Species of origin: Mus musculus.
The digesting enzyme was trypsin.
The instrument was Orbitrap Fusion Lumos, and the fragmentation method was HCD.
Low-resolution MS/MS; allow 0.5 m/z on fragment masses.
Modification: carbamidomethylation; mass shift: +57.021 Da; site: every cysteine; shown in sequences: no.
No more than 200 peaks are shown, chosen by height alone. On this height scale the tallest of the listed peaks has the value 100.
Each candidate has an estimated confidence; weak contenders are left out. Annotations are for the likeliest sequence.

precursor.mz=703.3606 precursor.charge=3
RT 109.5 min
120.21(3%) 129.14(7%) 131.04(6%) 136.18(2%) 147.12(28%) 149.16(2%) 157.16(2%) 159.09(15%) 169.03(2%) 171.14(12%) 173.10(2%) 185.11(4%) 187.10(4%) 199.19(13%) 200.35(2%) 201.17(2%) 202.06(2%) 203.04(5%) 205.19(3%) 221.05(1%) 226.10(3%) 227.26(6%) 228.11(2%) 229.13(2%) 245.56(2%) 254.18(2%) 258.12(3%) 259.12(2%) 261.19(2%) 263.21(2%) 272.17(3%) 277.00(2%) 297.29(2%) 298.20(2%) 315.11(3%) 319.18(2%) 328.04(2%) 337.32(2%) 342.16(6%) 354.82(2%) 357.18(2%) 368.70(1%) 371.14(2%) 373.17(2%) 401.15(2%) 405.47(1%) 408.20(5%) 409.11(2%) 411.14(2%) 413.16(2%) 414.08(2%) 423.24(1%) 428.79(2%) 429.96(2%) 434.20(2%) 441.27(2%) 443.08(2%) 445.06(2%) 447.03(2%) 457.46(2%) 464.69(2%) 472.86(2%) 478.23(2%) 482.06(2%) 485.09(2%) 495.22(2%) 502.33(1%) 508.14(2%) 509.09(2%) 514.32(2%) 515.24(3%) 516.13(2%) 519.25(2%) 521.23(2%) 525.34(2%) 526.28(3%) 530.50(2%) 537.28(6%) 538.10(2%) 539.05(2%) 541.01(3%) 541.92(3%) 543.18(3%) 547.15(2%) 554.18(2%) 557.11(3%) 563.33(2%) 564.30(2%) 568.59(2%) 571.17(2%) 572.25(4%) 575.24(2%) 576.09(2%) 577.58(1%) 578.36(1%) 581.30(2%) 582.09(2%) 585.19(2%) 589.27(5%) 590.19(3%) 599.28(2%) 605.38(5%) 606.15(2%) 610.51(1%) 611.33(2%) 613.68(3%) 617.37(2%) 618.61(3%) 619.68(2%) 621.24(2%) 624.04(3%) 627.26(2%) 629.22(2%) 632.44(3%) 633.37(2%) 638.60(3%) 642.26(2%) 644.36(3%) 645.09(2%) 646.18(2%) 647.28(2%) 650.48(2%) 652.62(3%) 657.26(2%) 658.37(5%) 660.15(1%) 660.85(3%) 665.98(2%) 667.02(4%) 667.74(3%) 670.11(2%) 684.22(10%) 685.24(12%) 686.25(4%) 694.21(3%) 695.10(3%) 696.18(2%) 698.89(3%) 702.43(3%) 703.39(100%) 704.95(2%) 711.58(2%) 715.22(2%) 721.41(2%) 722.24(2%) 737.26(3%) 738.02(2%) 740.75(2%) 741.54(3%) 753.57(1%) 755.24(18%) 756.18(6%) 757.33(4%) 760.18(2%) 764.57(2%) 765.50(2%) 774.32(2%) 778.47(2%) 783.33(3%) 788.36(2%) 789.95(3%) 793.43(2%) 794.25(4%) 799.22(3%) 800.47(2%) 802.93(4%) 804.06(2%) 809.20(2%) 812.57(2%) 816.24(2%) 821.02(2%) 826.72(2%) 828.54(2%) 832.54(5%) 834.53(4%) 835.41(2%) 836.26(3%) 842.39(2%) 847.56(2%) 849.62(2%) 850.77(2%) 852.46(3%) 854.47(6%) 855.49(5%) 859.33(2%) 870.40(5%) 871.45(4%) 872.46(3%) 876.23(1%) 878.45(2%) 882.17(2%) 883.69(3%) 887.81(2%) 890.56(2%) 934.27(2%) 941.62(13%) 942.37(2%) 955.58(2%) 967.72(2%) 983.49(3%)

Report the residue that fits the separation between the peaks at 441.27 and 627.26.
The residue mass of tryptophan (W) is 186.08, which matches the gap of 185.99.

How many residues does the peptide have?
Its length is 18 residues.

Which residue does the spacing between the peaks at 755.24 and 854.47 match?
The observed gap, 99.23, agrees with the residue mass of valine (V), 99.07.

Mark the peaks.
147.12	y1
408.20	y3
537.28	y4
684.22	y5
755.24	y6
854.47	y7
741.54	y13²⁺
834.53	y14²⁺
227.26	b2
342.16	b3
441.27	b4
627.26	b5
870.40	b7
983.49	b8
541.01	b9²⁺
129.14	y1-H2O
852.46	b7-H2O
199.19	a2
941.62	y16²⁺ or y8
120.21	Imm-F
159.09	Imm-W
538.10	y4 isotope
756.18	y6 isotope
871.45	b7 isotope

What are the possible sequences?
ILDVWKDIPSSVAFECTK [99%]

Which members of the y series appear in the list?
y1, y3, y4, y5, y6, y7, y13 and y14.

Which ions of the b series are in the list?
b2, b3, b4, b5, b7, b8 and b9.

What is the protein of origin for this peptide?
Nik-related protein kinase (Nrk, Q9R0G8), residues 1366 to 1383.